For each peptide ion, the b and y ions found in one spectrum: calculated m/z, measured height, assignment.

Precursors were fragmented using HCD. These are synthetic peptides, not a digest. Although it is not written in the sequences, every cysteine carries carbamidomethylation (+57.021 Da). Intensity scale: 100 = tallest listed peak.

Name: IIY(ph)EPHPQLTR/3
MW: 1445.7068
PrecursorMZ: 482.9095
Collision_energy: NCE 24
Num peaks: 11
227.175 7 b(2)
307.685 5 y(5) 2+
424.741 17 y(7) 2+
470.205 2 b(3)
489.262 1 y(8) 2+
599.248 3 b(4)
610.777 100 y(9) 2+
614.362 13 y(5)
667.319 34 y(10) 2+
833.359 1 b(6)
848.474 2 y(7)

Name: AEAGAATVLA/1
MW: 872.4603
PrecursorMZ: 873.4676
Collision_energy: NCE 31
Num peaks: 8
201.087 40 b(2)
203.139 21 y(2)
272.124 36 b(3)
329.146 41 b(4)
400.183 100 b(5)
471.220 52 b(6)
572.267 43 b(7)
671.336 24 b(8)

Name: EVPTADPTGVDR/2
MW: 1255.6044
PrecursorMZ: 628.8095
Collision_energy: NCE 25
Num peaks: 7
229.118 3 b(2)
514.754 100 y(10) 2+
644.336 12 y(6)
759.363 5 y(7)
830.400 4 y(8)
931.448 3 y(9)
1028.501 11 y(10)